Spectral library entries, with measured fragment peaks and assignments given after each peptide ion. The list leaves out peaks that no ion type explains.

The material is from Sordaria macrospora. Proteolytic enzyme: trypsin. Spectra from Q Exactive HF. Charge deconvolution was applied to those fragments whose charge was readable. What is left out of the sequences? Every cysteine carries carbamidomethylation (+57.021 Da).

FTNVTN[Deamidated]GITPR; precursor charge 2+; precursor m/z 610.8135
86.097	45	immonium L/I
87.056	6	immonium N
120.081	59	immonium F
175.120	25	y1
221.129	24	a2
231.113	13	b2-H2O
249.125	12	b2
255.146	14	y2-NH3
272.173	7	y2
345.155	19	b3-H2O
363.167	16	b3
543.329	35	y5
658.349	32	y6
759.401	100	y7
858.474	15	y8
Assignment confidence: 0.99

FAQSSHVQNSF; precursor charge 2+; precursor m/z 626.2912
101.072	13	immonium Q
110.072	3	immonium H
120.081	100	immonium F
166.086	16	y1
174.087	4	internal NS-CO
191.118	37	a2
200.103	3	internal AQ
202.083	6	internal NS
219.113	18	b2
228.134	2	internal VQ
235.107	2	y2-H2O
237.135	2	internal HV
253.118	15	y2
294.119	2	internal SSH-H2O
312.130	7	internal SSH
324.168	2	internal SHV
330.144	2	b3-NH3
347.172	3	b3
349.151	3	y3-H2O
350.134	2	y3-NH3
411.198	12	internal SSHV
477.211	3	y4-H2O
521.245	3	b5
577.273	2	y5-NH3
658.296	4	b6
729.368	2	a7
731.351	2	y6
740.344	2	b7-NH3
757.358	9	b7
867.406	2	b8-H2O
885.419	7	b8
905.399	3	y8
1015.461	2	y9-H2O
1016.449	7	y9-NH3
1033.462	3	y9
Assignment confidence: 0.99